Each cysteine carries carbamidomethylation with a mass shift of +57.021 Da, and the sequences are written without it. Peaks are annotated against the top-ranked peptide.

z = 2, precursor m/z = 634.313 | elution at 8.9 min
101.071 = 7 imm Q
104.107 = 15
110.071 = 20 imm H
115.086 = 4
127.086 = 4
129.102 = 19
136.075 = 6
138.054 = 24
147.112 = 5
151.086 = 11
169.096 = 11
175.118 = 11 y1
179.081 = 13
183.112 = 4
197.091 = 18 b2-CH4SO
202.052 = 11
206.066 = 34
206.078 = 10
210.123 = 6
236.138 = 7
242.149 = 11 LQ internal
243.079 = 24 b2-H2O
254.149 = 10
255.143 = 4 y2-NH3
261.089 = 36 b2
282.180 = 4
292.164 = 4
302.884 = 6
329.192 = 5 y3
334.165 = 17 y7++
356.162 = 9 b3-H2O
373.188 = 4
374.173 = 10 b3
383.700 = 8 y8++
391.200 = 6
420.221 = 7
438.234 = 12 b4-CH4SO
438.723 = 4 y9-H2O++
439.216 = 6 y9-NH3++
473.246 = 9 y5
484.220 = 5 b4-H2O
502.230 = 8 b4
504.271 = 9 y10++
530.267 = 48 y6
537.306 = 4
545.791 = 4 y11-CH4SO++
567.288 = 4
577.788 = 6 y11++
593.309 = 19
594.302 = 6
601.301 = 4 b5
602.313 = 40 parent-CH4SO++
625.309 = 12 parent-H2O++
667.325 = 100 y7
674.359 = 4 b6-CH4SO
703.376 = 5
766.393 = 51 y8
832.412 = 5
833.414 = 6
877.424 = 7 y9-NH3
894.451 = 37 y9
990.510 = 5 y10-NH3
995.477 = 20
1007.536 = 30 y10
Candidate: (+42.01)-AM(+15.99)LQVHGGSGPR
Confidence: 0.70

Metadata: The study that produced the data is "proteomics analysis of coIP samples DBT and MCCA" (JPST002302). Organism: Mus musculus. Conditions of this sample: genotype: wild type; treatment: anti-MCCA antibody pull-down. Digest: trypsin. The mass spectrometer used was Q Exactive, with HCD as the fragmentation method.